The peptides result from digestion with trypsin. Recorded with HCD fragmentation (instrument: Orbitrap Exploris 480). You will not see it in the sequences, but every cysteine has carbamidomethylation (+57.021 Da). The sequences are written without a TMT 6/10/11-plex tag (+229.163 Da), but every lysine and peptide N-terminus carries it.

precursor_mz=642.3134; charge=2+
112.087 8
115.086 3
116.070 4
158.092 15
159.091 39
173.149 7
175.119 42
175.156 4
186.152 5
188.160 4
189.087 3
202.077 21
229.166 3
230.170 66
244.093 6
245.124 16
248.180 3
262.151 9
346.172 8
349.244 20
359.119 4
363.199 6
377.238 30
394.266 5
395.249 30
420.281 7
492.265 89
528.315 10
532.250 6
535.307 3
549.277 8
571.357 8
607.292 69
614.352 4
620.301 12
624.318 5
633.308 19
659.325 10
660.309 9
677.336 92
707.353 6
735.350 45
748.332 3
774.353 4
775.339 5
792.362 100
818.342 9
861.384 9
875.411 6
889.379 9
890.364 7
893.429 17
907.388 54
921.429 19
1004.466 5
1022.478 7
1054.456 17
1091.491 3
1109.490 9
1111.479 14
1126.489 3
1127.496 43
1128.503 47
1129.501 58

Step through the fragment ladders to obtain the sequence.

The precursor ion at m/z 642.3134 carries charge 2+, so its neutral mass is 1282.612 Da.

With water plus a proton (19.018) as the starting point, the y ladder from the C-terminus reads:
y1 175.119: +156.101 = R
y2 262.151: +87.032 = S
y3 363.199: +101.048 = T
y4 549.277: +186.078 = W
y5 677.336: +128.059 = Q
y6 792.362: +115.026 = D
y7 907.388: +115.026 = maybe D
From: last y ion; to: whole peptide (MH+); difference: 376.23 = F with the terminal +229.16

b series | from N-terminus | start H+ (1.007):
b1 377.238: +376.231 = F with the terminal +229.16
b2 492.265: +115.027 = maybe D
b3 607.292: +115.027 = D
b4 735.350: +128.058 = Q
b5 921.429: +186.079 = W
b6 1022.478: +101.049 = T
The whole peptide (MH+ - H2O) lies 243.13 above the last b ion, matching tentatively R + S, order unknown

What the steps support is F<115.027>DQWTSR; they leave the rest open.

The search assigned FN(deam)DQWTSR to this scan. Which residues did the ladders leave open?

115.027 Da is N(deam), whose residues add up to 115.027.
Calculated mass 1282.615 Da; observed 1282.612 Da.

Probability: 99%
Fragment assignments: y6 (792.362) | y5 (677.336) | b2 (492.265) | b3 (607.292) | whole tag (230.170) | y7 (907.388) | b4 (735.350) | y1 (175.119) | imm W (159.091) | b1 (377.238) | a1 (349.244) | prec-H2O^2+ (633.308) | b5 (921.429) | a5 (893.429) | y2-NH3 (245.124) | y1-NH3 (158.092) | y5-H2O (659.325) | y5-NH3 (660.309) | y2 (262.151) | y7-H2O (889.379) | y3-NH3 (346.172) | imm R-NH3 (112.087) | y4 (549.277) | b6 (1022.478) | y7-NH3 (890.364) | internal-DQ (244.093) | y3 (363.199) | y4-NH3 (532.250) | a4 (707.353) | b6-H2O (1004.466) | y6-NH3 (775.339) | y6-H2O (774.353) | internal-N(deam)DQ (359.119) | internal-TS (189.087) | b7-H2O (1091.491)